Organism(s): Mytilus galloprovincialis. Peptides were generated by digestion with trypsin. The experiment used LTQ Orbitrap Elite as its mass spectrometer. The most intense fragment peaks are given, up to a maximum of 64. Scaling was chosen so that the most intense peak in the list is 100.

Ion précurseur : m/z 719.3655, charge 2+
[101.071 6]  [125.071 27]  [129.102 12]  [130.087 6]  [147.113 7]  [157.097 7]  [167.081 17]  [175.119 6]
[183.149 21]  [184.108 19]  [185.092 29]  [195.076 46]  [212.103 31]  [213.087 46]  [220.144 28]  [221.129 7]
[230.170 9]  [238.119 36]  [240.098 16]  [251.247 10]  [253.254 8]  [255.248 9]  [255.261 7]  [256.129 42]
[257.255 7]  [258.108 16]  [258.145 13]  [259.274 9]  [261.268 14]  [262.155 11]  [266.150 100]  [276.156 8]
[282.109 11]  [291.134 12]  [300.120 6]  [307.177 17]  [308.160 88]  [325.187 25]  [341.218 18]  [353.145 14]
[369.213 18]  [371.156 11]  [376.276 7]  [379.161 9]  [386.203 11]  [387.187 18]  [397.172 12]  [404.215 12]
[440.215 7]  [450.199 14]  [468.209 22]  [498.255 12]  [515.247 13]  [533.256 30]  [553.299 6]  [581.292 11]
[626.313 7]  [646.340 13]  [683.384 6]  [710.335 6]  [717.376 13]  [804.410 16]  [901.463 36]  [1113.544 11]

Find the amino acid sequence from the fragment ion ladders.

Precursor record: m/z 719.3655 | charge 2+ | neutral mass 1436.716 Da.

y ladder from the C-terminus, baseline water + proton = 19.018:
y1 147.113: +128.095 = K
y2 276.156: +129.043 = E
y3 404.215: +128.059 = Q
y4 533.256: +129.041 = E
y5 646.340: +113.084 = L/I
y6 717.376: +71.036 = A
y7 804.410: +87.034 = S
y8 901.463: +97.053 = P
y10 1113.544: +212.081 = a gap consistent with D + P
MH+ minus the last y ion: 324.18 = an unresolved gap

Reading the b ions from the N-terminus, with a proton (1.007) as the start:
b2 212.103: +211.096 = a gap consistent with N + P
b3 325.187: +113.084 = L/I

So far the sequence reads (211.096 Da)L(212.081 Da)PSALEQEK, with masses in place of the unread parts. Each L may be isoleucine.

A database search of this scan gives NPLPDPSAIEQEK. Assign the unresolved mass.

The gap of 211.096 is NP, calculated 211.096.
The gap of 212.081 is PD, calculated 212.080.
Whole peptide: calculated 1436.715 Da, measured 1436.716.

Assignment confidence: almost certain, 99%
Annotation:
147.113  y1
276.156  y2
404.215  y3
533.256  y4
646.340  y5
717.376  y6
804.410  y7
901.463  y8
1113.544  y10
212.103  b2
325.187  b3
129.102  y1-H2O
130.087  y1-NH3
258.145  y2-H2O
386.203  y3-H2O
387.187  y3-NH3
515.247  y4-H2O
195.076  b2-NH3
307.177  b3-H2O
308.160  b3-NH3
184.108  a2
238.119  int PSA-H2O
256.129  int PSA
282.109  int DPS-H2O
300.120  int DPS
369.213  int PSAI
371.156  int DPSA
397.172  int PDPS
468.209  int PDPSA
498.255  int PSAIE
581.292  int PDPSAI
626.313  int PSAIEQ
101.071  immonium Q